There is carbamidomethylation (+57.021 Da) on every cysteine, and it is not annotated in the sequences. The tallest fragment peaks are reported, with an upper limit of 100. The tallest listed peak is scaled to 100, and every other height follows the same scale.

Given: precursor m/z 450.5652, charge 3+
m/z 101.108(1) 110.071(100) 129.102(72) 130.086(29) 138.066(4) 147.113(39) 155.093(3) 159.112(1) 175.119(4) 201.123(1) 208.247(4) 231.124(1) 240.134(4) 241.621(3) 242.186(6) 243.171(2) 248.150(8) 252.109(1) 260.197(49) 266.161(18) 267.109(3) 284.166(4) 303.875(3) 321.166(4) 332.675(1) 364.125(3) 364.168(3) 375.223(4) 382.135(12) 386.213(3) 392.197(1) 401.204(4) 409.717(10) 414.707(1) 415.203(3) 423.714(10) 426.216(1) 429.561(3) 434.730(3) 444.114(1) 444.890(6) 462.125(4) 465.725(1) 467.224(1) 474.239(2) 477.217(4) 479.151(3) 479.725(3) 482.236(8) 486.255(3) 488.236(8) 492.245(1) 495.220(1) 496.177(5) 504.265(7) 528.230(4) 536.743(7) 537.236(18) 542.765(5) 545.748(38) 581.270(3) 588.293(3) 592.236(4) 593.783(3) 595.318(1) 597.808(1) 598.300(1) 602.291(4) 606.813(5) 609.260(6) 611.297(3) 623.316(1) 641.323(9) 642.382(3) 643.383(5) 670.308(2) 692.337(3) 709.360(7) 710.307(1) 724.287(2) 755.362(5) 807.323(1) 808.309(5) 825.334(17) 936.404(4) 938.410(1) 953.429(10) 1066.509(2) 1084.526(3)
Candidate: HKTDLNHEN(deam)LK
ID confidence: high
Monoisotopic mass: 1348.6735 Da | Error: +0.2 ppm | Intensity explained: 78% | Protein: Creatine kinase M-type (CKM, P06732) | Protein's organism: Homo sapiens | Observed mass: 1348.674 Da | Order not fixed by the main ion series: none
What each peak is:
Imm-K 101.108
Imm-H 110.071
y1-H2O+ 129.102
y1-NH3+ 130.086
y1+ 147.113
b4++ 241.621
y2-H2O+ 242.186
y2-NH3+ 243.171
b2-H2O+ 248.150
int NH 252.109
y2+ 260.197
b2+ 266.161
int HE 267.109
y5++ 321.166
int HEN(deam)-H2O 364.125
y3+ 375.223
int HEN(deam) 382.135
b7-H2O++ 414.707
b7-NH3++ 415.203
b7++ 423.714
y7-NH3++ 426.216
y7++ 434.730
parent-NH3+++ 444.890
b8-NH3++ 479.725
b4+ 482.236
y4-H2O+ 486.255
b8++ 488.236
y8++ 492.245
int HEN(deam)L 495.220
int NHEN(deam) 496.177
y4+ 504.265
b9-H2O++ 536.743
b9-NH3++ 537.236
y9++ 542.765
b9++ 545.748
b10-NH3++ 593.783
b5+ 595.318
y10-H2O++ 597.808
y10-NH3++ 598.300
b10++ 602.291
y10++ 606.813
y5-H2O+ 623.316
y5+ 641.323
b6-NH3+ 692.337
b6+ 709.360
y6+ 755.362
y9-H2O+ 1066.509
y9+ 1084.526

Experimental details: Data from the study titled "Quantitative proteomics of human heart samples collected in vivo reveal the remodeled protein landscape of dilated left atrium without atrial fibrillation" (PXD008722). The sample comes from Homo sapiens. Recorded for this sample: material: right atrium biopsy; clinical group: mitral valve regurgitation; fraction: 12. Proteolytic enzyme: trypsin. Mass spectrometer: Q Exactive. Fragmentation method: HCD.